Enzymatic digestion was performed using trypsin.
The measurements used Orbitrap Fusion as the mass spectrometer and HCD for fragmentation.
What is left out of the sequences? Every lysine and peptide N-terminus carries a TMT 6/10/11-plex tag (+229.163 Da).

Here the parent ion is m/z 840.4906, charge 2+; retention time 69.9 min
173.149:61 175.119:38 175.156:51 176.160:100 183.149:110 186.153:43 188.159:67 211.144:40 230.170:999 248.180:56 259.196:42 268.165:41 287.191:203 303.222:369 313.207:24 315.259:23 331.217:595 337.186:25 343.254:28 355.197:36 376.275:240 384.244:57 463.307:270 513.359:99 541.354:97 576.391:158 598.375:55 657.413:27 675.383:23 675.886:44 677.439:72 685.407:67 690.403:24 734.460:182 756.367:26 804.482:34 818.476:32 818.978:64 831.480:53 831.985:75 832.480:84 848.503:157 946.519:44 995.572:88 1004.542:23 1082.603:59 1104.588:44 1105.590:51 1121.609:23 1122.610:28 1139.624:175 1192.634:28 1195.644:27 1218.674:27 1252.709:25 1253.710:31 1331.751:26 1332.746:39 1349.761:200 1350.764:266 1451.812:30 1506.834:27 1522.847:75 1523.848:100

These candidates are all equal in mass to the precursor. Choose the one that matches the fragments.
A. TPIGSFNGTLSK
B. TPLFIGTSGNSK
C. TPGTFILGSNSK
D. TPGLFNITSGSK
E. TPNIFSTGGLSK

A fits best. b and y ions matched: 19 for A, 8 for B, 6 for C, 8 for D and 8 for E.

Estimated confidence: 0.99
Annotation: 376.28 y1+ +K, 463.31 y2+ +S, 576.39 y3+ +L, 677.44 y4+ +T, 734.46 y5+ +G, 848.50 y6+ +N, 995.57 y7+ +F, 1082.60 y8+ +S, 1139.62 y9+ +G, 1252.71 y10+ +I, 1349.76 y11+ +P, 675.38 y11++, 331.22 b1+ +T, 541.35 b3+ +PI, 598.38 b4+ +G, 685.41 b5+ +S, 832.48 b6+ +F, 946.52 b7+ +N, 1104.59 b9+ +GT, 1121.61 y9-H2O+, 1331.75 y11-H2O+, 1332.75 y11-NH3+, 303.22 a1+, 513.36 a3+, 657.41 a5+, 804.48 a6+, 831.48 prec-H2O++, 183.15 int. PI-CO, 211.14 int. PI, 268.17 int. PIG, 355.20 int. PIGS, 230.17 intact tag, 831.99 prec-H2O++ isotope, 1105.59 b9+ isotope, 1122.61 y9-H2O+ isotope, 1253.71 y10+ isotope, 1350.76 y11+ isotope